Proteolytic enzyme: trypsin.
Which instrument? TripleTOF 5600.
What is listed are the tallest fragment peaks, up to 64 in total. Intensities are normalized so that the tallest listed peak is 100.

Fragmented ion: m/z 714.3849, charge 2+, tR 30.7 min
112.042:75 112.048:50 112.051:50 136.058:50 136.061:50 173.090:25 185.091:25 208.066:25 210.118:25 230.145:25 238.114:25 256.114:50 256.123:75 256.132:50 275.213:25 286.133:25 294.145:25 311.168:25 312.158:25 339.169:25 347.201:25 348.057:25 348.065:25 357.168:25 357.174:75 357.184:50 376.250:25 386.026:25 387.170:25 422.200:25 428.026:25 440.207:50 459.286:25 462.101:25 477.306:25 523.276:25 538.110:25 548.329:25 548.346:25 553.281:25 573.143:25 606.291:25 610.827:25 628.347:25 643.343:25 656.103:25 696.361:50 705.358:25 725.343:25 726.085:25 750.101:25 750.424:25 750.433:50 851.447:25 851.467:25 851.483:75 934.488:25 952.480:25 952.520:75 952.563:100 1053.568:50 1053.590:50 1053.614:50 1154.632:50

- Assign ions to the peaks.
  y2+ +KK 275.213
y3+ +T 376.250
y4+ +T 477.306
y5+ +A 548.346
y7+ +TT 750.433
y8+ +T 851.483
y9+ +T 952.520
y10+ +T 1053.568
y11+ +T 1154.632
y12++ +T 628.347
b2+ +AT 173.090
y4-H2O+ 459.286
b3-H2O+ 256.132
b4-H2O+ 357.174

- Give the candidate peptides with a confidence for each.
  ATTTTTTTTATTKK
Confidence: confident

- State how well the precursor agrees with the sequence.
  With a calculated m/z of 714.3830, the error comes to +2.6 ppm.

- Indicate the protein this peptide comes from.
  Uncharacterized protein (CHLRE_07g349200v5, A0A2K3DL49), residues 139 to 152.

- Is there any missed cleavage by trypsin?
  1 missed: after K13.